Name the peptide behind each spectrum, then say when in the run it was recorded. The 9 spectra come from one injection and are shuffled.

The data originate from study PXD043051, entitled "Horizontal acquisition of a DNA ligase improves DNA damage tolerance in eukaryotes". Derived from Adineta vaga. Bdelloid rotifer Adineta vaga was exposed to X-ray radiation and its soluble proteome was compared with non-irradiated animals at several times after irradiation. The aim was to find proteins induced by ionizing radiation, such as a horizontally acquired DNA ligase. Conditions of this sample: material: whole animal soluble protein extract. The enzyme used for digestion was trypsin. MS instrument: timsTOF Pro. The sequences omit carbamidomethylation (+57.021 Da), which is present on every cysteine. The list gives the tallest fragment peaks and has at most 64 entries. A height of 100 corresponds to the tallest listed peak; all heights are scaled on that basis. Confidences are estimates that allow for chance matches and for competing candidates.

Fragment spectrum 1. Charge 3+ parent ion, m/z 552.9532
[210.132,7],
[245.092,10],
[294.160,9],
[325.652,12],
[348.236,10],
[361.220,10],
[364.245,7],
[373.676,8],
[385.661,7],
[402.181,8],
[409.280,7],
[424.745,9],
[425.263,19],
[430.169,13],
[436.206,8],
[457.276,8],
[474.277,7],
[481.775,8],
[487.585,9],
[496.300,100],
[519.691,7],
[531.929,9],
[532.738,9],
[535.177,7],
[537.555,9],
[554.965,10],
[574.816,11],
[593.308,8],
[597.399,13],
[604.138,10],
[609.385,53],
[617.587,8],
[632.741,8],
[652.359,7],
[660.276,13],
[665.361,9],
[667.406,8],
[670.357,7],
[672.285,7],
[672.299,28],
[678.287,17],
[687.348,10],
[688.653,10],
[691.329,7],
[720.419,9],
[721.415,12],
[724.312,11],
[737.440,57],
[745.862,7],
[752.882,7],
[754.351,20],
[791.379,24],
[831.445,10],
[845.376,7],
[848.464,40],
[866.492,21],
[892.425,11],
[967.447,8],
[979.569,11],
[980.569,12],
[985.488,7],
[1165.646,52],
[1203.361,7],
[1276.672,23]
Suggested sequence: TFDQWLEQIALHR (99%)
Peak identities: 425.263 y3, 496.300 y4, 609.385 y5, 737.440 y6, 866.492 y7, 979.569 y8, 1165.646 y9, 678.287 b5, 791.379 b6, 720.419 y6-17, 848.464 y7-18, 424.745 y7-18^2+, 481.775 y8-17^2+, 574.816 y9-17^2+, 1276.672 y10-17, 660.276 b5-18, 980.569 y8 isotope
tR = 78.6 min

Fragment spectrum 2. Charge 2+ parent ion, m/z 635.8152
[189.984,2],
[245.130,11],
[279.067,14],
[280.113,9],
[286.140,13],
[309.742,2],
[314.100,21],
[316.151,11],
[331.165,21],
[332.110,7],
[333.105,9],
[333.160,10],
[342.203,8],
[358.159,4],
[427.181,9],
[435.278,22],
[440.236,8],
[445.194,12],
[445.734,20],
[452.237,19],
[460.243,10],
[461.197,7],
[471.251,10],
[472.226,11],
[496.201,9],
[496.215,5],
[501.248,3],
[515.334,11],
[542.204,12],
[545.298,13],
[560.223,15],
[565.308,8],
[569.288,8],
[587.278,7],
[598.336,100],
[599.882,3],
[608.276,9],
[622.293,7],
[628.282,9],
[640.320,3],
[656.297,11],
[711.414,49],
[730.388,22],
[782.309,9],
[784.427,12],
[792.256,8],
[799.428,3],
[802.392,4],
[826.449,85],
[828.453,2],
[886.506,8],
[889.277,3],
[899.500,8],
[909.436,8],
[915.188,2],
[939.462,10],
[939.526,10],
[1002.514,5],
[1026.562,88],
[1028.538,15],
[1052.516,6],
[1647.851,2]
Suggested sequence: DESLDIYLFR (90%)
Peak identities: 435.278 y3, 598.336 y4, 711.414 y5, 826.449 y6, 939.526 y7, 1026.562 y8, 332.110 b3, 445.194 b4, 560.223 b5, 314.100 b3-18, 427.181 b4-18, 542.204 b5-18, 316.151 internal-SLD, 342.203 internal-LDI
tR = 79.6 min

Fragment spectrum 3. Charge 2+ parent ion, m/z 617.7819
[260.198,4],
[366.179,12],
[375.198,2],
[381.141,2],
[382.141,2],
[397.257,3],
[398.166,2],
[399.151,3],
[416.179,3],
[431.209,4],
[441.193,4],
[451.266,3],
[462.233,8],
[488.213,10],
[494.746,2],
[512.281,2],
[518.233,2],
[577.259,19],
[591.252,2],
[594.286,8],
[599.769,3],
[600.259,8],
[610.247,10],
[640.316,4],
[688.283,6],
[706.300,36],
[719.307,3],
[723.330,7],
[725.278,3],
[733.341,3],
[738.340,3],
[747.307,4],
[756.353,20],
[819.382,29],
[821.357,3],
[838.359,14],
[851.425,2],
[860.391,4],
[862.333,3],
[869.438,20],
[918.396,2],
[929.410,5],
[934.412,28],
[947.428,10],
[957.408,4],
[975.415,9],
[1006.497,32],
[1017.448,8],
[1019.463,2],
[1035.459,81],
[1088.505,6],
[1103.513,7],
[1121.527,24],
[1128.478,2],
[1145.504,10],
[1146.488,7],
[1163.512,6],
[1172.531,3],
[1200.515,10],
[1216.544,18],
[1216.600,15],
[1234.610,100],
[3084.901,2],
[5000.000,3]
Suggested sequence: AQTDLEDSAER (99%)
Peak identities: 375.198 y3, 462.233 y4, 577.259 y5, 706.300 y6, 819.382 y7, 934.412 y8, 1035.459 y9, 518.233 y9^2+, 1163.512 y10, 416.179 b4, 688.283 y6-18, 1017.448 y9-18, 1145.504 y10-18, 1146.488 y10-17, 398.166 b4-18, 399.151 b4-17
tR = 15.9 min

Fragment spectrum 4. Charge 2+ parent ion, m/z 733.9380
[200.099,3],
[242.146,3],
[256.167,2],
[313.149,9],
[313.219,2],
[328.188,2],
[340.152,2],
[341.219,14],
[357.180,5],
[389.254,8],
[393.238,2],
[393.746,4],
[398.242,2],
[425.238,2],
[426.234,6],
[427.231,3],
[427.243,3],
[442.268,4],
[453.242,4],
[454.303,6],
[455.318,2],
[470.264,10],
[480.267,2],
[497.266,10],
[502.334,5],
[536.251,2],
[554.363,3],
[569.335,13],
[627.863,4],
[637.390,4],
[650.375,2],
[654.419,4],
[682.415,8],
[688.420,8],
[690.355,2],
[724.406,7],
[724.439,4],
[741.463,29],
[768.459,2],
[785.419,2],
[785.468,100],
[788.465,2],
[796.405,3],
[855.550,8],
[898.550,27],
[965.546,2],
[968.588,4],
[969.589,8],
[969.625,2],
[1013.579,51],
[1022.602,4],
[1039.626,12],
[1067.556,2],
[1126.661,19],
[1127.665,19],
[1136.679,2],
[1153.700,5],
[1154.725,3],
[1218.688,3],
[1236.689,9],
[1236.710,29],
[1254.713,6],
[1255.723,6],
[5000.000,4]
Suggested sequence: VLQLDLPWLTLR (99%)
Peak identities: 389.254 y3, 502.334 y4, 688.420 y5, 785.468 y6, 393.238 y6^2+, 898.550 y7, 1013.579 y8, 1126.661 y9, 1254.713 y10, 627.863 y10^2+, 341.219 b3, 454.303 b4, 569.335 b5, 682.415 b6, 965.546 b8, 1236.710 y10-18, 654.419 a6, 357.180 internal-QLD, 470.264 internal-LQLD, 1127.665 y9 isotope, 1255.723 y10 isotope
tR = 95.3 min

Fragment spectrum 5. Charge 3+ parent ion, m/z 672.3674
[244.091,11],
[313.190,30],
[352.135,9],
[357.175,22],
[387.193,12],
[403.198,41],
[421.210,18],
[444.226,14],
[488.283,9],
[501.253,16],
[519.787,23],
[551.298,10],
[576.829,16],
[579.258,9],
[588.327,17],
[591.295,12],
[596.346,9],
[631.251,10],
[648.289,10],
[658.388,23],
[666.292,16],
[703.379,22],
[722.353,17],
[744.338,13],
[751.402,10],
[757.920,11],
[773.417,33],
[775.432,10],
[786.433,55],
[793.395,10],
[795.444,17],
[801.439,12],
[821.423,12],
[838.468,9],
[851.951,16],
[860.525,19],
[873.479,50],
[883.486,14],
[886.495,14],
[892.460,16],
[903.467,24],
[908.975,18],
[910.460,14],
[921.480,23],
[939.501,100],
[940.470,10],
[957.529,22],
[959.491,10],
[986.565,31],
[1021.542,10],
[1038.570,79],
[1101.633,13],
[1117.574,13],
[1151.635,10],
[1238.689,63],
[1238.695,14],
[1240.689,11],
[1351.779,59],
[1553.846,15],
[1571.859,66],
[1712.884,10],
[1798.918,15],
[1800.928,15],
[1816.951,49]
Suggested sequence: VVNMGYLSIVGSHAVNGVAK (99%)
Peak identities: 488.283 y5, 658.388 y7, 795.444 y8, 939.501 y10, 1038.570 y11, 519.787 y11^2+, 1238.689 y13, 1351.779 y14, 757.920 y15^2+, 1571.859 y16, 786.433 y16^2+, 851.951 y17^2+, 1816.951 y18, 908.975 y18^2+, 313.190 b3, 444.226 b4, 501.253 b5, 821.423 b16^2+, 921.480 y10-18, 1021.542 y11-17, 1553.846 y16-18, 1798.918 y18-18, 959.491 b9-18, 352.135 internal-MGY, 421.210 internal-GYLS
tR = 63.2 min

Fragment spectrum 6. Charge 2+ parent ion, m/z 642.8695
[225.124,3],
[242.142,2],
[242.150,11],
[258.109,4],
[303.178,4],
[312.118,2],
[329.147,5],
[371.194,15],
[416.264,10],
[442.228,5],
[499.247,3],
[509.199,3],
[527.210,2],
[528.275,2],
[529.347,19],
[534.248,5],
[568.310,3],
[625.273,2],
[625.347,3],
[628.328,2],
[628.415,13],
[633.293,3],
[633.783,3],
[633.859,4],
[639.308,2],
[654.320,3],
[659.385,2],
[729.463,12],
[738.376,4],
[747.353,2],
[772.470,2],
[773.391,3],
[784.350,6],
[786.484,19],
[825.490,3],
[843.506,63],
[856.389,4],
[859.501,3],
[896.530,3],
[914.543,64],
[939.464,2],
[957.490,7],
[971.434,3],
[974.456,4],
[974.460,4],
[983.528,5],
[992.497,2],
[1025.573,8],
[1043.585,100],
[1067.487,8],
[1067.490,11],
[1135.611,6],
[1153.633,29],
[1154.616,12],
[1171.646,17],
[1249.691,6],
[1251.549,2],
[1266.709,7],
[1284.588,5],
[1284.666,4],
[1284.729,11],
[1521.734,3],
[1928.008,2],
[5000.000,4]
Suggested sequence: IQEAGGTVLIQR (99%)
Peak identities: 303.178 y2, 416.264 y3, 529.347 y4, 628.415 y5, 729.463 y6, 786.484 y7, 843.506 y8, 914.543 y9, 1043.585 y10, 1171.646 y11, 242.150 b2, 371.194 b3, 442.228 b4, 499.247 b5, 825.490 y8-18, 896.530 y9-18, 1025.573 y10-18, 1153.633 y11-18, 1154.616 y11-17, 225.124 b2-17, 639.308 b7-18, 738.376 b8-18, 633.859 precursor-18^2+, 1284.729 precursor, 258.109 internal-QE, 329.147 internal-QEA
tR = 34.3 min

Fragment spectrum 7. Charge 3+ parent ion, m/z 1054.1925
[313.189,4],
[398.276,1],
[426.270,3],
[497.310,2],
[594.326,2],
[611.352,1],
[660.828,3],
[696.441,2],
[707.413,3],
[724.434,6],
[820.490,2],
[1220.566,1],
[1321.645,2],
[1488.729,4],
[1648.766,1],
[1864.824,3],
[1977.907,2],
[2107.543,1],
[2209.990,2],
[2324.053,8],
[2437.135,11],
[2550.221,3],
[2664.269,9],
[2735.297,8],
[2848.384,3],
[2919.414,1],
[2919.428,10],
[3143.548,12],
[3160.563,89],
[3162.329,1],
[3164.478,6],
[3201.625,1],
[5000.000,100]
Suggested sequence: LQALANIINTMIESCPAPNTSAPQQGQHR (99%)
Peak identities: 660.828 y12^2+, 1488.729 y14, 1648.766 y15, 1864.824 y17, 1977.907 y18, 2209.990 y20, 2324.053 y21, 2437.135 y22, 2550.221 y23, 2735.297 y25, 2848.384 y26, 2919.414 y27, 313.189 b3, 426.270 b4, 497.310 b5, 611.352 b6, 724.434 b7, 594.326 b6-17, 707.413 b7-17, 820.490 b8-17, 398.276 a4, 696.441 a7, 3160.563 precursor
tR = 82.2 min

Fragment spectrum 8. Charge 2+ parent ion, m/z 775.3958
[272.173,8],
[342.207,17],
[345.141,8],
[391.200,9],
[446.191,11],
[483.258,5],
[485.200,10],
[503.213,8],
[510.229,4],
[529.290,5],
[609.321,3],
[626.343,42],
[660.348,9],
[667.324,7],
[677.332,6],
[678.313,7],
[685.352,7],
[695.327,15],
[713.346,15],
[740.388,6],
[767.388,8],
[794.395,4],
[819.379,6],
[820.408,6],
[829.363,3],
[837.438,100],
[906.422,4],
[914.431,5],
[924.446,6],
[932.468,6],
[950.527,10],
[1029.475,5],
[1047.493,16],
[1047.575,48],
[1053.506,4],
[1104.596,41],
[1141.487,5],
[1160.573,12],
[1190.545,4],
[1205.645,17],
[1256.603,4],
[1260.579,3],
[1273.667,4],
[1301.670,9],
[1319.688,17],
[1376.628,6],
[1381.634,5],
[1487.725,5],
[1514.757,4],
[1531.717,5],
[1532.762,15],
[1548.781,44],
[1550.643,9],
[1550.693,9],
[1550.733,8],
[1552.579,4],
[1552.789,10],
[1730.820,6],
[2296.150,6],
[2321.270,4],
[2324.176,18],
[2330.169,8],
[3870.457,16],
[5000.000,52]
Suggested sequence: TENTGPLPNPWAPR (99%)
Peak identities: 272.173 y2, 529.290 y4, 626.343 y5, 740.388 y6, 837.438 y7, 950.527 y8, 1047.575 y9, 1104.596 y10, 1205.645 y11, 1319.688 y12, 660.348 y12^2+, 345.141 b3, 446.191 b4, 503.213 b5, 713.346 b7, 924.446 b9, 609.321 y5-17, 820.408 y7-17, 1301.670 y12-18, 485.200 b5-18, 1190.545 b11-17, 685.352 a7
tR = 54.9 min

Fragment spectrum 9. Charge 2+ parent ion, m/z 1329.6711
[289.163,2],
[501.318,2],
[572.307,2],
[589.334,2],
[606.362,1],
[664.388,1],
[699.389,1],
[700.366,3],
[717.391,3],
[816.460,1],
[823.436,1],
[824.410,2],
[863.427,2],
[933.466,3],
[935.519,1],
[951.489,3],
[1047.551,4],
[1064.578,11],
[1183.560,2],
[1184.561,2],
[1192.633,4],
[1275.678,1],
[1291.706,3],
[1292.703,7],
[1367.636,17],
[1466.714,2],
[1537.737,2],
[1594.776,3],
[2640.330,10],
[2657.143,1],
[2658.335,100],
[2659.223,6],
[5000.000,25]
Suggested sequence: QLSFLQYAIGAVPSPFDCYLVNR (99%)
Peak identities: 289.163 y2, 501.318 y4, 664.388 y5, 824.410 y6, 1183.560 y9, 1367.636 y11, 1466.714 y12, 1537.737 y13, 1594.776 y14, 589.334 b5, 717.391 b6, 951.489 b8, 1064.578 b9, 1192.633 b11, 1291.706 b12, 572.307 b5-17, 699.389 b6-18, 700.366 b6-17, 863.427 b7-17, 933.466 b8-18, 1047.551 b9-17, 2658.335 precursor, 1184.561 y9 isotope
tR = 97.8 min